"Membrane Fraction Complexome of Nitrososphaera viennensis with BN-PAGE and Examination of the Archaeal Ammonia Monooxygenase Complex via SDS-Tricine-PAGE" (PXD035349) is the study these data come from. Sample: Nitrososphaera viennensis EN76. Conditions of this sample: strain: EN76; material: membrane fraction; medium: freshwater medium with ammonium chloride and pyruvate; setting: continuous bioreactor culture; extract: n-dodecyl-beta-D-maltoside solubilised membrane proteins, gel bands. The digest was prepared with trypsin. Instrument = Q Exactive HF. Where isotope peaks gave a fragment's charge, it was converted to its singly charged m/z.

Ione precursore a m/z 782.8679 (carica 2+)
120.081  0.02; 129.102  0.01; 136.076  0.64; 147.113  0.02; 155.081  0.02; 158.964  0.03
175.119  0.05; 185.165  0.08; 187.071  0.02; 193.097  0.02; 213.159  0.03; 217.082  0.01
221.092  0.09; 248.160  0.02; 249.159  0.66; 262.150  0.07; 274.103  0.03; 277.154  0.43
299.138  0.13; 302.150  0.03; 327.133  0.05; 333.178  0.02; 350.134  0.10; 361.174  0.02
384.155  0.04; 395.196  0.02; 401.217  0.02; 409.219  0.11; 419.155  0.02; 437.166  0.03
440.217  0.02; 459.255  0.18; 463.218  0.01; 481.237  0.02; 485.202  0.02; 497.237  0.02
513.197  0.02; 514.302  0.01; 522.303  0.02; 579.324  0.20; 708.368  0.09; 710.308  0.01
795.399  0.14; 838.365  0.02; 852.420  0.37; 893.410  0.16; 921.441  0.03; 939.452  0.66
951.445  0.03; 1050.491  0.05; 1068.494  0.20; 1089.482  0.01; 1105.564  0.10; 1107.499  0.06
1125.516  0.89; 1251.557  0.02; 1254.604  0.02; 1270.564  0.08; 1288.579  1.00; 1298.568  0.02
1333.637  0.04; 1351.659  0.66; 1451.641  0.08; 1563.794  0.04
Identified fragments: 175.119 y1+, 262.150 y2+, 409.219 y3+, 522.303 y4+, 579.324 y5+, 708.368 y6+, 795.399 y7+, 852.420 y8+, 939.452 y9+, 1068.494 y10+, 1125.516 y11+, 1288.579 y12+, 1451.641 y13+, 277.154 b2+, 440.217 b3+, 497.237 b4+, 921.441 y9-H2O+, 1050.491 y10-H2O+, 1107.499 y11-H2O+, 1270.564 y12-H2O+, 249.159 a2+, 187.071 int. GE, 193.097 int. YG-CO, 217.082 int. ES, 221.092 int. YG, 274.103 int. GES, 299.138 int. YY-CO, 327.133 int. YY, 350.134 int. YGE, 384.155 int. YYG, 437.166 int. YGES, 513.197 int. YYGE, 120.081 immonium F, 136.076 immonium Y
Sequence: IYYGESGSEGLFSR
Reliability: confident
Chemical formula: C70H101N17O24 | Error: +0.5 ppm | Cleavages seen: 13 of 13 | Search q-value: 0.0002 | Protein match: Uncharacterized protein (NVIE_005910, A0A060HGU1) | Residues: 474-487 | Organism: Nitrososphaera viennensis | Precursor neutral mass: 1563.721 Da | Stretches of unproven order: none